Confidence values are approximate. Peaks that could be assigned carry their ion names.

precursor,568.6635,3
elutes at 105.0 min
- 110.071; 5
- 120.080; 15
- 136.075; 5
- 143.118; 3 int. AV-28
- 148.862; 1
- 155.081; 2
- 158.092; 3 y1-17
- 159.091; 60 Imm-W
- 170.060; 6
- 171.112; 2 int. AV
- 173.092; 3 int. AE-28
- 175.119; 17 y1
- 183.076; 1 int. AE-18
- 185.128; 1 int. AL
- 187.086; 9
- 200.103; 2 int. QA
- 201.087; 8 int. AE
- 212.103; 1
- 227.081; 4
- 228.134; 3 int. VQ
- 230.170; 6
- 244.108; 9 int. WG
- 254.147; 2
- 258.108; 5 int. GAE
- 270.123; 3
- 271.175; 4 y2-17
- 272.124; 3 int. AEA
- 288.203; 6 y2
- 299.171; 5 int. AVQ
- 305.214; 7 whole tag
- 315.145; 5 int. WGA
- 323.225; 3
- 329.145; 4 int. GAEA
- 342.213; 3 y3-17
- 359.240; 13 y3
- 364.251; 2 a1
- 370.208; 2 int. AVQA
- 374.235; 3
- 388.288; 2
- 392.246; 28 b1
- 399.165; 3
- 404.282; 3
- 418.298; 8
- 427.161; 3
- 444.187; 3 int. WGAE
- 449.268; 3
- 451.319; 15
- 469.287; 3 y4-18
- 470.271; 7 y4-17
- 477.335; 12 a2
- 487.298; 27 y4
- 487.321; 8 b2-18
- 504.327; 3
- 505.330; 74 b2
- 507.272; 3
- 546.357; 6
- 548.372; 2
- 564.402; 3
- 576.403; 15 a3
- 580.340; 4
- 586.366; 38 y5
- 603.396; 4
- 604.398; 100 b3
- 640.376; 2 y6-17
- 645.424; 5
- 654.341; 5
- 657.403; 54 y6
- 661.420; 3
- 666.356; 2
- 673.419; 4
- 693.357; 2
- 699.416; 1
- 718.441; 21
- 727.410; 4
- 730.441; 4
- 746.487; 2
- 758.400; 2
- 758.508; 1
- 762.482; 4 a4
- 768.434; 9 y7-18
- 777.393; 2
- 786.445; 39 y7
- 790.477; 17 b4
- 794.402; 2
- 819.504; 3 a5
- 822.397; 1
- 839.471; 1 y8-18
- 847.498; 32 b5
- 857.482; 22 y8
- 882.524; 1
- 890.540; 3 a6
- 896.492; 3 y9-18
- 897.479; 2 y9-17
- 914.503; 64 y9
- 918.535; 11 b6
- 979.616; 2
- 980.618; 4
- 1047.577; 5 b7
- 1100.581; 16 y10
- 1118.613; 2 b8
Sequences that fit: {"[TMTpro]-SLVWGAEAVQALR": "very strong"}
Modified residues: a TMTpro tag on the N-terminus; Molecular formula: C71[13C]7H127N19[15N]2O21; Monoisotopic mass: 1702.9691 Da; Precursor error: -0.2 ppm; Source protein: tRNA-splicing endonuclease subunit Sen34 (Tsen34, Q8BMZ5); Organism: Mus musculus; Precursor neutral mass: 1702.969 Da; Order not shown by the fragments: none

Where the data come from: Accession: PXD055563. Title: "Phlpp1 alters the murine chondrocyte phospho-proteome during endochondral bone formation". Sample from Mus musculus. Enzyme used for proteolysis: trypsin. Acquired on Orbitrap Fusion Lumos.